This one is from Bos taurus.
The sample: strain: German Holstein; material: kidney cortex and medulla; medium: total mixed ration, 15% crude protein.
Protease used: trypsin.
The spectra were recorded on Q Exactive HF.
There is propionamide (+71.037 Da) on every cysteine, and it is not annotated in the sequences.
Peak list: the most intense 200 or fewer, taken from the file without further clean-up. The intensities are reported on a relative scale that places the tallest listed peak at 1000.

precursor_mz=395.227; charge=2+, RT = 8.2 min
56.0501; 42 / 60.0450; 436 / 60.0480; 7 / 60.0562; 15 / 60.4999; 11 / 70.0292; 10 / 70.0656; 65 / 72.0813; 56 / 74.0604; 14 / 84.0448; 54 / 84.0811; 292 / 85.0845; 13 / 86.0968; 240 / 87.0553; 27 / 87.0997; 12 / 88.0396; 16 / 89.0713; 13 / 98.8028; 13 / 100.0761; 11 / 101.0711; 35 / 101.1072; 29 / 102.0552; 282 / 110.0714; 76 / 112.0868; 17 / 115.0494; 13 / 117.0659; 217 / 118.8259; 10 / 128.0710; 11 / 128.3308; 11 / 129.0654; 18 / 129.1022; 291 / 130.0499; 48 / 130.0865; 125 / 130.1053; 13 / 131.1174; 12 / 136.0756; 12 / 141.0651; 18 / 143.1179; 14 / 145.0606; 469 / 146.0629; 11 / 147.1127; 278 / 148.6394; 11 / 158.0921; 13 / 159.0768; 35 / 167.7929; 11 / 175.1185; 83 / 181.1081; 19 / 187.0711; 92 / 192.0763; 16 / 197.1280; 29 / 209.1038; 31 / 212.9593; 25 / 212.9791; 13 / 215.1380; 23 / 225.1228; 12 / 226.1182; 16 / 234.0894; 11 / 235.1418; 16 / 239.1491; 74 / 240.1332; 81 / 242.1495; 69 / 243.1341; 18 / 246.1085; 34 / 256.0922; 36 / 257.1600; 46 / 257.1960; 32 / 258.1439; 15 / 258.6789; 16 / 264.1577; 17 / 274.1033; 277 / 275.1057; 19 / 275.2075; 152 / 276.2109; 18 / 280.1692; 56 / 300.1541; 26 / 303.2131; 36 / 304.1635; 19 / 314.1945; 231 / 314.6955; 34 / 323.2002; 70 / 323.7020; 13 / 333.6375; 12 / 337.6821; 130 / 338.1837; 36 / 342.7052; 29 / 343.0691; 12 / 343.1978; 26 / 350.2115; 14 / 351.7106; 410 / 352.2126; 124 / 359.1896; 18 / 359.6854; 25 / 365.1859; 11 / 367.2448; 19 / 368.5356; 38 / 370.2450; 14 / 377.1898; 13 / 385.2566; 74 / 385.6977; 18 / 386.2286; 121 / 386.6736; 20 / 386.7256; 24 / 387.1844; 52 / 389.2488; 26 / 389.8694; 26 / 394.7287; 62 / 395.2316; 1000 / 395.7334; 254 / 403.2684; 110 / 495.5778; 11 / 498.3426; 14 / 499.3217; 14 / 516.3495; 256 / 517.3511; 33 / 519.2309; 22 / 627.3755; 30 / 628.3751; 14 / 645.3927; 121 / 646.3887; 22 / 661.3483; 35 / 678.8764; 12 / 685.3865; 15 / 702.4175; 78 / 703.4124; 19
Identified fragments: y(1) +K 147.1127; y(2) +K 275.2075; y(3) +Q 403.2684; y(4) +I 516.3495; y(4)^2 258.6789; y(5) +E 645.3927; y(5)^2 323.2002; y(6) +G 702.4175; y(6)^2 351.7106; b(2) +SG 145.0606; b(3) +E 274.1033; b(4) +I 387.1844; y(1)-18 129.1022; y(1)-17 130.0865; y(2)-18 257.1960; y(3)-18 385.2566; y(4)-18 498.3426; y(4)-17 499.3217; y(5)-18^2 314.1945; y(6)-17 685.3865; y(6)-18^2 342.7052; y(6)-17^2 343.1978; b(3)-18 256.0922; a(1) 60.0450; a(2) 117.0659; a(3) 246.1085; a(4) 359.1896; int. GE-28 159.0768; int. GE 187.0711; int. EI-28 215.1380; int. EI-18 225.1228; int. IQ 242.1495; int. EI 243.1341; int. QK 257.1600; int. GEI 300.1541; int. IQK 370.2450; imm E-18 84.0448; imm K-17 84.0811; imm L/I 86.0968; imm Q 101.0711; imm K 101.1072; imm E 102.0552; imm K-17 isotope 85.0845; imm L/I isotope 87.0997; y(1)-18 isotope 130.1053; b(2) isotope 146.0629; b(3) isotope 275.1057; y(2) isotope 276.2109; y(5)-18^2 isotope 314.6955; y(5)^2 isotope 323.7020; y(6)^2 isotope 352.2126; y(4) isotope 517.3511
Call: SGEIQKK
Match confidence: 99%
Elemental formula: C33H60N10O12
Intensity explained: 63%
Cleavages seen: 6 of 6
Measured neutral mass: 788.439 Da
Order not fixed by the main ion series: none